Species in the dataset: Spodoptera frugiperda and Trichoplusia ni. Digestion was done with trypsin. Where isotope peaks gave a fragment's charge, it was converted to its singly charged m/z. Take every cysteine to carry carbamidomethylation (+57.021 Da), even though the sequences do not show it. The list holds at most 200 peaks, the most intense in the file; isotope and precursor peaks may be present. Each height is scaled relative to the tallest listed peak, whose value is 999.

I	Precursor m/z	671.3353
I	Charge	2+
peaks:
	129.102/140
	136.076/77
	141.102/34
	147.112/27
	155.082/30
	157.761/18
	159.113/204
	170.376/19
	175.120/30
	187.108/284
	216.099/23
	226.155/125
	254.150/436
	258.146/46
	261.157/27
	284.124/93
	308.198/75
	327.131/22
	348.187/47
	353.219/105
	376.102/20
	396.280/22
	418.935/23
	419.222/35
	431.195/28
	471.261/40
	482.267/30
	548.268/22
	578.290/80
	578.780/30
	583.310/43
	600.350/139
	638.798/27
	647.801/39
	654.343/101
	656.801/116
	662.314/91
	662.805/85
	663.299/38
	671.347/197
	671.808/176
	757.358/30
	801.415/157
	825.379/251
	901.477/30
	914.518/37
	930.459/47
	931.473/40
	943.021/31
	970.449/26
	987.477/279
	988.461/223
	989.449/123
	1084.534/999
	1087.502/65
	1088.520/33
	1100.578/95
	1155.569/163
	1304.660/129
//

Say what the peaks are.
y1 at 147.112, y4 at 482.267, y5 at 583.310, y6 at 654.343, y7 at 801.415, y8 at 930.459, y9 at 987.477, y10 at 1084.534, y11 at 1155.569, y11^2 at 578.290, b2 at 187.108, b3 at 258.146, y1-H2O at 129.102, y9-NH3 at 970.449, a2 at 159.113, internal PG at 155.082, internal PGE at 284.124, internal PGEF at 431.195, imm(Y) at 136.076

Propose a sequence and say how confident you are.
SVAPGEFATATYK [firm]

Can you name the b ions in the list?
b2 and b3.